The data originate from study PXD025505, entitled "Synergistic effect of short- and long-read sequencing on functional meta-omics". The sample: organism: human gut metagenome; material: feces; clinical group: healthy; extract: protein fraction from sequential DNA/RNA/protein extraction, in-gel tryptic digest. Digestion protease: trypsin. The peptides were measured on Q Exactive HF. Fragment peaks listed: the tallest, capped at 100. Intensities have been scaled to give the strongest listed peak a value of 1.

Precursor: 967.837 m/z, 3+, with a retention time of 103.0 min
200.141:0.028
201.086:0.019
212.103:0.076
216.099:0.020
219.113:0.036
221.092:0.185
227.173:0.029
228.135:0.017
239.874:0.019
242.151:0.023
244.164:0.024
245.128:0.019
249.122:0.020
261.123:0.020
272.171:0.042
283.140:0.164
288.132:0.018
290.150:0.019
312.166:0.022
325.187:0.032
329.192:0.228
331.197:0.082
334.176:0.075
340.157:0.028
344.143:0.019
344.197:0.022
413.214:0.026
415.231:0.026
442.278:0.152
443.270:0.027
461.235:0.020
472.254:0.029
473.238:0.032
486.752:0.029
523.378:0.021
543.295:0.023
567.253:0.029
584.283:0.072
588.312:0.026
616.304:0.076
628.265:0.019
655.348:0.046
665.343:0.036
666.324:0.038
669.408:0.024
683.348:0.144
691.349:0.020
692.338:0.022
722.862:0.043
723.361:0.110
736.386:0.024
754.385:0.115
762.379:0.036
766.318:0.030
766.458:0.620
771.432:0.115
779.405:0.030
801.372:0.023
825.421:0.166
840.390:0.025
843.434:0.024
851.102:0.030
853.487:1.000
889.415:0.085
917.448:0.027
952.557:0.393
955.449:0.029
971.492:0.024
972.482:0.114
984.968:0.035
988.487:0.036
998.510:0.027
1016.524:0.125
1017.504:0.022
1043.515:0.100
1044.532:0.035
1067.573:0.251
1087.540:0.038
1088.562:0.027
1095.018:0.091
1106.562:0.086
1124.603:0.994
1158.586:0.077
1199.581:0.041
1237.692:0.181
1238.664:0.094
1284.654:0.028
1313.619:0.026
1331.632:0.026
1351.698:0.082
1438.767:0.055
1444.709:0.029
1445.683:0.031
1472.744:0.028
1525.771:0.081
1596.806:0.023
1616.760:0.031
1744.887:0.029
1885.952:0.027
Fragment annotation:
272.171: y2 +PR
329.192: y3 +G
442.278: y4 +L
669.408: y6 +NI
766.458: y7 +P
853.487: y8 +S
952.557: y9 +V
1067.573: y10 +D
1124.603: y11 +G
1237.692: y12 +L
1438.767: y14 +SN
1525.771: y15 +S
1596.806: y16 +A
1885.952: y19 +AAF
1284.654: y26++
221.092: b2 +GY
334.176: b3 +L
616.304: b6 +PGQ
917.448: b9 +GPF
1016.524: b10 +V
1087.540: b11 +A
1158.586: b12 +A
312.166: y3-NH3
754.385: y15-H2O++
1106.562: y22-NH3++
413.214: b4-H2O
998.510: b10-H2O
588.312: a6
200.141: int. NL-CO
212.103: int. PN
219.113: int. AF
227.173: int. IL
228.135: int. NL
242.151: int. VAA
245.128: int. PF
283.140: int. PGQ
290.150: int. AAF
325.187: int. PNI
344.197: int. PFV
415.231: int. PFVA
584.283: int. PGQGPF
Best candidate: GYLPGQGPFVAAFASSNLGDVSPNILGPR
Est. probability: 99%
Alternative assignments: -
Calculated mass: 2900.4821 Da; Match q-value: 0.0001; Observed mass: 2900.489 Da; Residues whose order the peaks leave open: G1-Y2, P4-Q6, G7-F9, S16-N17, N24-I25, P28-R29